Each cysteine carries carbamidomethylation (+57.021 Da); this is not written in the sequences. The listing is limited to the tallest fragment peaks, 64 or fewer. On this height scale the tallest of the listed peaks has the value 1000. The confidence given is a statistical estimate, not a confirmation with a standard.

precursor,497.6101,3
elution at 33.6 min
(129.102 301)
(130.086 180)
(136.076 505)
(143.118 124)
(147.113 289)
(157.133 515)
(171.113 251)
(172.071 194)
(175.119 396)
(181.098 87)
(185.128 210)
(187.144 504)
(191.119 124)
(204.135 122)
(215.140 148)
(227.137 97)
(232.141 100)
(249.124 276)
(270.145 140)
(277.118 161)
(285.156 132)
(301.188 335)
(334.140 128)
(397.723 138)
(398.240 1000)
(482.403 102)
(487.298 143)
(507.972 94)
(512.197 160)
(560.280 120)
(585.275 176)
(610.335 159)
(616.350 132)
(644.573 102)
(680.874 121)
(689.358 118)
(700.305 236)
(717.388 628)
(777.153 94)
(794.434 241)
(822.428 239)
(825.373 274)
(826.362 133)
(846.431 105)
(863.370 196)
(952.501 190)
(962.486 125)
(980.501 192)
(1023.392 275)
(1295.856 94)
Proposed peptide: IGTPTRPCPLPPGK
P(correct): 99%
Could also be: none close
Modifications: only the fixed ones; Chemical formula: C66H111N19O18S; Calculated mass: 1489.8075 Da; Intensity explained: 30%
Peak annotations: 129.10 (y(1)-H2O) | 130.09 (y(1)-NH3) | 143.12 (a(2)) | 147.11 (y(1)) | 171.11 (b(2)) | 204.14 (y(2)) | 301.19 (y(3)) | 398.24 (y(4)) | 610.34 (y(11) 2+) | 952.50 (a(9)) | 962.49 (b(9)-H2O) | 980.50 (b(9))

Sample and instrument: Sample organism: Homo sapiens. The sample: strain: OSU-CLL; material: cells; treatment: alkyne-tagged analog 19; time: 2 h; extract: click-chemistry biotin azide streptavidin pull-down, tryptic digest. Enzyme: trypsin. For these measurements the instrument was Orbitrap Fusion Lumos and fragmentation was done by HCD.